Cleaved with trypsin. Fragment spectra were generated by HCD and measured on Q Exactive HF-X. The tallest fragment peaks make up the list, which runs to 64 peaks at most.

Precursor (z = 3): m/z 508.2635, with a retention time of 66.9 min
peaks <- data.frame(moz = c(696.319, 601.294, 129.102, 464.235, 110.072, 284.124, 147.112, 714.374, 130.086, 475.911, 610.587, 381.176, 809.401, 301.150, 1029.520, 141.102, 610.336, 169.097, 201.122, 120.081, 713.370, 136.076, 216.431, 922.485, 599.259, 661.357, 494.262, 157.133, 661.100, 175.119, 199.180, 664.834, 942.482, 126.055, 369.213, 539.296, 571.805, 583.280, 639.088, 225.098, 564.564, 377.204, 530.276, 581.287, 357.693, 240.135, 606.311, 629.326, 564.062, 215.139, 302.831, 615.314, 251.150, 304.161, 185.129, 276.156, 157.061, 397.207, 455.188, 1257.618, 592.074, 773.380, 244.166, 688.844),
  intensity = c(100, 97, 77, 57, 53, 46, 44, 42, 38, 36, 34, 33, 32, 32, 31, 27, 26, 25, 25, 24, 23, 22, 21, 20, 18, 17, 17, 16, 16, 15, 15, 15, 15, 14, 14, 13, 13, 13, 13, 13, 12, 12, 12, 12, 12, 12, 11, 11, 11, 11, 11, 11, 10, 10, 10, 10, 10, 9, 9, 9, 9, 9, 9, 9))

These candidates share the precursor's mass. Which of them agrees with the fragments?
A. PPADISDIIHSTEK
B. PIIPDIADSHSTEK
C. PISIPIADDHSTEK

Candidate A: PPADISDIIHSTEK. The counts of b and y ions that match are 23 for A, 10 for B and 10 for C.

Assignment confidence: very high, 99%
Ions assigned:
m/z 147.112: y1
m/z 276.156: y2
m/z 377.204: y3
m/z 464.235: y4
m/z 601.294: y5
m/z 301.150: y5^2+
m/z 714.374: y6
m/z 357.693: y6^2+
m/z 942.482: y8
m/z 1029.520: y9
m/z 571.805: y10^2+
m/z 1257.618: y11
m/z 629.326: y11^2+
m/z 664.834: y12^2+
m/z 713.370: y13^2+
m/z 475.911: y13^3+
m/z 381.176: b4
m/z 494.262: b5
m/z 581.287: b6
m/z 696.319: b7
m/z 809.401: b8
m/z 922.485: b9
m/z 530.276: b10^2+
m/z 688.844: b13^2+
m/z 129.102: y1-H2O
m/z 130.086: y1-NH3
m/z 583.280: y5-H2O
m/z 615.314: b12-H2O^2+
m/z 141.102: internal PA-CO
m/z 169.097: internal PA
m/z 201.122: internal IS
m/z 225.098: internal HS
m/z 251.150: internal IH
m/z 284.124: internal PAD
m/z 397.207: internal PADI
m/z 455.188: internal HSTE
m/z 110.072: immonium H